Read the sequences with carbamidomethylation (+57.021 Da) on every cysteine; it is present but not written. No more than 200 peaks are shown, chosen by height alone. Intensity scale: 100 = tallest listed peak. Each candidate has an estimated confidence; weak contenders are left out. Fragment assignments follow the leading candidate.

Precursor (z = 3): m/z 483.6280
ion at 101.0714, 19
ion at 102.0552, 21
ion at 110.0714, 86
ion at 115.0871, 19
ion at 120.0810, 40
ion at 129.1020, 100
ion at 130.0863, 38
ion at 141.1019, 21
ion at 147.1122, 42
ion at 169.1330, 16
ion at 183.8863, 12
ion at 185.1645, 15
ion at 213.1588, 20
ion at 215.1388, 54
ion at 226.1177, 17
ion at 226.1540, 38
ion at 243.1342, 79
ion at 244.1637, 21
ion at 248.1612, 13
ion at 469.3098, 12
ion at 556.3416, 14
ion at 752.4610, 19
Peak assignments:
y1 +K	147.1122
y2 +P	244.1637
y4 +PK	469.3098
y5 +S	556.3416
y7 +PV	752.4610
b2 +IE	243.1342
y1-H2O	129.1020
y1-NH3	130.0863
y2-H2O	226.1540
a2	215.1388
immonium E	102.0552
Best match: IELVLEPVSPKPK [firm, 99%]
Modified residues: none | Chemical formula: C68H117N15O19 | Calculated monoisotopic mass: 1447.8650 Da | Explained intensity: 61% | Backbone bonds with an ion: 6 of 12 | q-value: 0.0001 | Observed mass: 1447.862 Da | Residues whose order the peaks leave open: I1-E2, L3-E6, P7-V8, P10-K11

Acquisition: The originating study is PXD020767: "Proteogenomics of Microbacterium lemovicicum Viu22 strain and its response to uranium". The sample was obtained from Microbacterium sp. LEw-1055. Sample details: strain: Viu22. Cleavage enzyme: trypsin. Instrument = Q Exactive HF.